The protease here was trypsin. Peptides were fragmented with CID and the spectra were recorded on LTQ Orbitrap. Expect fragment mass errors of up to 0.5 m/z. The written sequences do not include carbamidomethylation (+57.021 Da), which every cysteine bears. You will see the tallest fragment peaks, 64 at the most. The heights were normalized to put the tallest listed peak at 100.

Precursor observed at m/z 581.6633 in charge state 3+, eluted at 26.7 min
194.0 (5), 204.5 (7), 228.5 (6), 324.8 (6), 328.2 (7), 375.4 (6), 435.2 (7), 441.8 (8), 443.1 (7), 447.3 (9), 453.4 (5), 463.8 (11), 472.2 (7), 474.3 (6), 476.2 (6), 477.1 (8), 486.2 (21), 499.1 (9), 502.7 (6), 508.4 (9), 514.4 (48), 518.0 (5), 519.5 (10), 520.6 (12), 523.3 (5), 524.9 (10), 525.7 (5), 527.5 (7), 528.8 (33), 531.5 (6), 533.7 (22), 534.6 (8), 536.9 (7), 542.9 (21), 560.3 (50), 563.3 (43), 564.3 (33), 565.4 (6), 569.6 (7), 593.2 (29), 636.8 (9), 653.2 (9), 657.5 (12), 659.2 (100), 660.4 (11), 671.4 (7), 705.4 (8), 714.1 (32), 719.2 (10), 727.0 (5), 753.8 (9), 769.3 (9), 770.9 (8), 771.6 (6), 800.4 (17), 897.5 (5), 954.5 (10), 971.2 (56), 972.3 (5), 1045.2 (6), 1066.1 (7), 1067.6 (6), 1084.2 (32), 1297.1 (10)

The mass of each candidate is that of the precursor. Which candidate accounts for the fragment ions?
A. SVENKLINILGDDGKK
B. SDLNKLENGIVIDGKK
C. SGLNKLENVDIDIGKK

B, SDLNKLENGIVIDGKK. b and y ions matched to peaks: 7 for A, 16 for B and 3 for C.

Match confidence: 0.99
What each peak is:
mz,ion
447.3,y4
560.3,y5
659.2,y6
472.2,y9²⁺
536.9,y10²⁺
593.2,y11²⁺
657.5,y12²⁺
714.1,y13²⁺
770.9,y14²⁺
514.4,y14³⁺
671.4,b6
800.4,b7
971.2,b9
486.2,b9²⁺
1084.2,b10
542.9,b10²⁺
705.4,y13-H2O²⁺
653.2,b6-H2O
533.7,b10-H2O²⁺
660.4,y6 13C
972.3,b9 13C